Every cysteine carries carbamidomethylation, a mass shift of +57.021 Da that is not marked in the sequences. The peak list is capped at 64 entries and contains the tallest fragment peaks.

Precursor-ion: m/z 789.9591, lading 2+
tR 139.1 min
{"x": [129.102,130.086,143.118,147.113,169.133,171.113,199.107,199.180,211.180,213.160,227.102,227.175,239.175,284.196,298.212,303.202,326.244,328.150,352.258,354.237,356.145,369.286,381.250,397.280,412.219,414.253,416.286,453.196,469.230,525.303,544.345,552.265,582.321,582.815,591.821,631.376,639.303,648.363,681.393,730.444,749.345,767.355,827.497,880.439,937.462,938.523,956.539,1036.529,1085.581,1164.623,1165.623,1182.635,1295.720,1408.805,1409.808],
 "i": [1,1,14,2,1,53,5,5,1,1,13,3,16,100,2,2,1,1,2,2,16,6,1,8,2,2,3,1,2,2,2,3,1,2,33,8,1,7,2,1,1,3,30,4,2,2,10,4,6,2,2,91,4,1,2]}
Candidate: AVLLPEEPVSQLGVK (confidence 0.99)
Mods: none
Chemical formula: C72H123N17O22
Calculated monoisotopic mass: 1577.9029 Da
Precursor error: +0.5 ppm
Precursor neutral mass: 1577.904 Da
Order not shown by the fragments: A1-V2, G13-V14
Matched peaks:
ion	m/z
y1-H2O	129.102
y1-NH3	130.086
a2	143.118
y1	147.113
b2	171.113
internal-PE-CO	199.107
internal-LL-CO	199.180
internal-VL	213.160
internal-PE	227.102
internal-LL	227.175
b3	284.196
y3	303.202
internal-VLL	326.244
internal-PEE	356.145
a4	369.286
b4	397.280
internal-PVSQ	412.219
y8²⁺	414.253
y4	416.286
internal-PEEP	453.196
internal-LPEE	469.230
internal-PVSQL	525.303
y5	544.345
internal-PEEPV	552.265
internal-PVSQLG	582.321
y11-H2O²⁺	582.815
y11²⁺	591.821
y6	631.376
y12²⁺	648.363
y7	730.444
y8	827.497
y9-H2O	938.523
y9	956.539
y10	1085.581
y11-H2O	1164.623
y11-H2O iso1	1165.623
y11	1182.635
y12	1295.720
y13	1408.805
y13 iso1	1409.808

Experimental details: Sample: Homo sapiens. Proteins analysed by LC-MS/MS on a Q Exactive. Experimental condition: method: Q Exactive, LC-MS/MS. Acquired with HCD fragmentation.